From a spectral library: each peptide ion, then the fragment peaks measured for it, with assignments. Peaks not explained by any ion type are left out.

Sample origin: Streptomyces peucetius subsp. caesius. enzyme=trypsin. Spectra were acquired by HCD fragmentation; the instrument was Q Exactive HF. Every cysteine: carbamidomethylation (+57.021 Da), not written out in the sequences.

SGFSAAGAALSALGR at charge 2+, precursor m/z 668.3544
120.081 100 imm. F
145.061 6 b2
158.093 7 y1-NH3
175.119 22 y1
200.103 4 int AAG
232.139 5 y2
242.151 4 int ALG
292.132 8 b3
361.149 5 b4-H2O
432.187 6 b5-H2O
503.225 4 b6-H2O
503.298 10 y5
616.376 7 y6
687.414 13 y7
758.448 9 y8
815.475 42 y9
886.511 29 y10
957.546 13 y11
1044.577 10 y12
How sure: confident